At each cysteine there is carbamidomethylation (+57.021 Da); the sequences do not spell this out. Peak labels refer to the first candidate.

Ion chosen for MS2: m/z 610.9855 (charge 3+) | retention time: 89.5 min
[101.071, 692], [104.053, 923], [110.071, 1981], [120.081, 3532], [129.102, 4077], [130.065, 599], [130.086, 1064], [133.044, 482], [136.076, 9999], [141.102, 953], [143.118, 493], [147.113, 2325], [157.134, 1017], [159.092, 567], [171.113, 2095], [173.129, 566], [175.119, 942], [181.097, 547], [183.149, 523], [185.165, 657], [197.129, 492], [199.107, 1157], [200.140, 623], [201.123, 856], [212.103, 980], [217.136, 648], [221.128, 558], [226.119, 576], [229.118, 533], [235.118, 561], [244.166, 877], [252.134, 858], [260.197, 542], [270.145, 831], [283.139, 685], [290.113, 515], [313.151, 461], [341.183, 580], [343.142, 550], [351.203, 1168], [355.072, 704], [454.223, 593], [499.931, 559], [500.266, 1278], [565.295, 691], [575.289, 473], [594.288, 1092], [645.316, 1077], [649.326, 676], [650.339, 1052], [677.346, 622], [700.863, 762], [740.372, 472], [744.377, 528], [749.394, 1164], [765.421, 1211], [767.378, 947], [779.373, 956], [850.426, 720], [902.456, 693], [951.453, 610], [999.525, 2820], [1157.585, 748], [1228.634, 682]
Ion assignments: 147.113: y1; 351.203: y3; 565.295: y5; 765.421: y7; 999.525: y9; 500.266: y9++; 1157.585: y11; 1228.634: y12; 650.339: y13++; 700.863: y14++; 749.394: y15++; 499.931: y15+++; 171.113: b2; 129.102: y1-H2O; 130.086: y1-NH3; 850.426: y17-H2O++; 143.118: a2; 173.129: int SI-CO; 181.097: int PT-H2O; 199.107: int PT; 201.123: int SI; 235.118: int PH; 252.134: int PTA-H2O; 270.145: int PTA; 341.183: int PTAA; 649.326: int PHSIVN(deam); 110.071: immonium H; 120.081: immonium F; 136.076: immonium Y
Rank 1: IGYPTAASAPHSIVN(deam)GFK (high)
PTMs: deamidation on N15
Chemical formula: C84H127N21O25
Backbone bonds with an ion: 11 of 17
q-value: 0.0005
Residues whose order the peaks leave open: I1-G2, S8-A9, P10-H11, S12-I13, V14-N15, G16-F17

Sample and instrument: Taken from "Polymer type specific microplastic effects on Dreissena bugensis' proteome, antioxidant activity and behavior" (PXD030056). Species: Dreissena rostriformis bugensis. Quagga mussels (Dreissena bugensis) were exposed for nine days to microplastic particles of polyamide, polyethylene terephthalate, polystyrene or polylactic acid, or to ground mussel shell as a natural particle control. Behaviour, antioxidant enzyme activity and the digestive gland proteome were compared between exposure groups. Recorded for this sample: material: digestive gland. Cleavage enzyme: trypsin. The experiment used Q Exactive HF-X as its mass spectrometer.